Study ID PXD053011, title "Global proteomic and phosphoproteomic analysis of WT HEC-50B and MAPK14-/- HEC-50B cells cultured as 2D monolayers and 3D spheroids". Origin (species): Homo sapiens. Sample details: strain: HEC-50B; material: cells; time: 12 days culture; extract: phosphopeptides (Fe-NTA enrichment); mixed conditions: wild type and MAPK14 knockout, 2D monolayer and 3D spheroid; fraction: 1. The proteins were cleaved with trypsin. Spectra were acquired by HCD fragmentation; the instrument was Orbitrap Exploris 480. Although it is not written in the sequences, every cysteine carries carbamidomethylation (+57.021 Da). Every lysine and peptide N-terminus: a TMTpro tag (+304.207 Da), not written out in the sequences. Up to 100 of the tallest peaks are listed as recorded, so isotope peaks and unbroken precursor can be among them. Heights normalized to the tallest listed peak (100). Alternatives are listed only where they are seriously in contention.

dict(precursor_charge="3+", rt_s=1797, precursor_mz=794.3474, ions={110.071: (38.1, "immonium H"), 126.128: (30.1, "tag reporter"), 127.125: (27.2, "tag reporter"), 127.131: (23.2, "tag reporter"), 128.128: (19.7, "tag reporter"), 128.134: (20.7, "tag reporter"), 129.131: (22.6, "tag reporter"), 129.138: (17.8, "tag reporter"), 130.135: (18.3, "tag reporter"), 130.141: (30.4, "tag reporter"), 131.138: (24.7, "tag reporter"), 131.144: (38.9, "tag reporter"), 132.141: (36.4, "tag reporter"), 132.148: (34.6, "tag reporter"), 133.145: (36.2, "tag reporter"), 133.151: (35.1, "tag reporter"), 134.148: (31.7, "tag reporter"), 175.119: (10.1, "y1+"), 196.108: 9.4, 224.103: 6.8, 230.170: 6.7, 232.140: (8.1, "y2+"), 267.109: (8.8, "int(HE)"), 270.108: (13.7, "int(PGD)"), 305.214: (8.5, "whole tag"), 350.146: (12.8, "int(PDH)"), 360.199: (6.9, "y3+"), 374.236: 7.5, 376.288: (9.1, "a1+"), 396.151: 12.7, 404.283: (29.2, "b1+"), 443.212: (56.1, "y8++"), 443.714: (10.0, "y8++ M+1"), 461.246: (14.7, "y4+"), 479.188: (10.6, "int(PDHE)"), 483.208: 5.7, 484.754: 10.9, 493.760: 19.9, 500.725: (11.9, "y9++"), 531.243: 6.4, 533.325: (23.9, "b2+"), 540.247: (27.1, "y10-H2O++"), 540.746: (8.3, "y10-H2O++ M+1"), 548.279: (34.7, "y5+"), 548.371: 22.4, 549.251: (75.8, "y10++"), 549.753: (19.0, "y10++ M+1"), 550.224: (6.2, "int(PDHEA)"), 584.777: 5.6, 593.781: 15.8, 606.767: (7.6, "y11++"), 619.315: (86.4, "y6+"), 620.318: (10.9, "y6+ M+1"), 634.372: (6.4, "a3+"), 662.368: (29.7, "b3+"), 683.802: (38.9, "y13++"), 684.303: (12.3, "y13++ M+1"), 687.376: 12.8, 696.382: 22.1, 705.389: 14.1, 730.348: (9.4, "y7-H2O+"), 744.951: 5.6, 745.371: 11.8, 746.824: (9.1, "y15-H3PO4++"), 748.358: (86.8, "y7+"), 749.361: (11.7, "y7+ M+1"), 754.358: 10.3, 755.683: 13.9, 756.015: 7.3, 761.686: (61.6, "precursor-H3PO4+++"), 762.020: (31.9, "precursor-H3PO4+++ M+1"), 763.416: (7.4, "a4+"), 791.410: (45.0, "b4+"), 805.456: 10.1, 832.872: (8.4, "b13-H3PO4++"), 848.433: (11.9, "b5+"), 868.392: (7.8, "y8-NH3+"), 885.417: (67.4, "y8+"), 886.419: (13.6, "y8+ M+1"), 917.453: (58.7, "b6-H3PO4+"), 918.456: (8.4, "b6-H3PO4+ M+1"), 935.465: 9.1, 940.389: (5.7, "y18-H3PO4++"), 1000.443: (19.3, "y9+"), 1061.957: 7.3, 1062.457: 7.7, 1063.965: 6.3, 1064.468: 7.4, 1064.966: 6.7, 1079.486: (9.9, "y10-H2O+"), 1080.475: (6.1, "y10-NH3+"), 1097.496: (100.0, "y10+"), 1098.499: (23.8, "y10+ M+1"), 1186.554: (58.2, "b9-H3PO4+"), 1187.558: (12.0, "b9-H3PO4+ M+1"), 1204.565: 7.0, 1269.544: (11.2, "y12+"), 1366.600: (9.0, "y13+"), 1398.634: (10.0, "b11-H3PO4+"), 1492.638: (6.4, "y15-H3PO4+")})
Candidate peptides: {"VEEEGS(ph)PGDPDHEASTQGR": "99%"}
PTMs: phosphorylation on S6 | Chemical formula: C87[13C]7H147N26[15N]2O42P | Precursor error: +2.6 ppm | Share of listed intensity explained: 86% | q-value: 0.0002 | Protein match: Opioid growth factor receptor (OGFR, Q9NZT2) | Position in protein: 310-328 | Organism: Homo sapiens | Order not fixed by the main ion series: none